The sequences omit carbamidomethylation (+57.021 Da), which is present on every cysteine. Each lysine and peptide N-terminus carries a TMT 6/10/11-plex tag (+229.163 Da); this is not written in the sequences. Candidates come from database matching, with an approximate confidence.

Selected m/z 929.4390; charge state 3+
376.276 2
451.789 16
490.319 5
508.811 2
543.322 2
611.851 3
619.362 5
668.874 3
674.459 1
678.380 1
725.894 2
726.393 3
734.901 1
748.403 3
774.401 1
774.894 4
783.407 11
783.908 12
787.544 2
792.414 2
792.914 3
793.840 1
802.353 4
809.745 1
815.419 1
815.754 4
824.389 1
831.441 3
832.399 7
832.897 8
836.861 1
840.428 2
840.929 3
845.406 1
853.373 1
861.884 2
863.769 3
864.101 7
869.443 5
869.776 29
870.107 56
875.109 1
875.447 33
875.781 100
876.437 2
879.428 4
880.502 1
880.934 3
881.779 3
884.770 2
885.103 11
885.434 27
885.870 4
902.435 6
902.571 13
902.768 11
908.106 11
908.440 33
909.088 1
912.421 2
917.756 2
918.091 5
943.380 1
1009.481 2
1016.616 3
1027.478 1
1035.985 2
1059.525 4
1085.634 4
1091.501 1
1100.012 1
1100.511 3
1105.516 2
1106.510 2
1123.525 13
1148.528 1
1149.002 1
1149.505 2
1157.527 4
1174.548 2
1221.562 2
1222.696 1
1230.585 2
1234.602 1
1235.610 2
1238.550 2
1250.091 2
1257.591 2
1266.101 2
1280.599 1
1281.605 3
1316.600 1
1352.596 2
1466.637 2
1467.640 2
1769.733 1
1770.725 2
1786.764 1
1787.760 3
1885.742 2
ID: SKLDNS(+79.97)HNNDNNM(+15.99)EENK
Match probability: 99%
Modifications: phosphorylation on S6 and oxidation on M13; Chemical formula: C101[13C]12H184N30[15N]3O44PS; Theoretical neutral mass: 2785.2947 Da; Precursor error: +0.2 ppm; Intensity explained: 35%; Cleavages seen: 14 of 16; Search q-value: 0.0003; Species: Plasmodium falciparum
Annotation: y1 = 376.28; b4^2 = 451.79; y2 = 490.32; b5^2 = 508.81; b6-H3PO4^2 = 543.32; b7-H3PO4^2 = 611.85; y3 = 619.36; b8-H3PO4^2 = 668.87; b2 = 674.46; b9-H3PO4^2 = 725.89; b9-H3PO4^2 13C = 726.39; y4 = 748.40; b10-H3PO4^2 = 783.41; b10-H3PO4^2 13C = 783.91; b3 = 787.54; y11-NH3^2 = 793.84; y11^2 = 802.35; y5-CH4SO = 831.44; b10^2 = 832.40; b10^2 13C = 832.90; y12-H3PO4^2 = 836.86; b11-H3PO4^2 = 840.43; b11-H3PO4^2 13C = 840.93; b4 = 902.57; precursor-CH4SO^3 = 908.11; precursor-CH4SO^3 13C = 908.44; y6 = 1009.48; b5 = 1016.62; y7-CH4SO = 1059.53; b6-H3PO4 = 1085.63; b15-H3PO4^2 = 1100.01; b15-H3PO4^2 13C = 1100.51; y7-H2O = 1105.52; y7-H2O 13C = 1106.51; y7 = 1123.53; b15^2 = 1149.00; b15^2 13C = 1149.51; y8-CH4SO = 1174.55; b7-H3PO4 = 1222.70; y8 = 1238.55; y9 = 1352.60; y10 = 1466.64; y10 13C = 1467.64; y13-H3PO4 = 1786.76

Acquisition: The sample under study is from Plasmodium falciparum 3D7. Sample details: strain: 3D7 DiCre PP7-HA:loxP; material: schizonts (saponin-lysed parasite pellet); medium: RPMI 1640 with Albumax II in human erythrocytes; extract: SMOAC phosphopeptide enrichment, basic reversed-phase fractionation; tmt channels: vehicle (DMSO) vs rapamycin-induced PP7 disruption, 5 each; fraction: fraction 4. The protease used was trypsin. Run on Orbitrap Eclipse, fragmented with CID.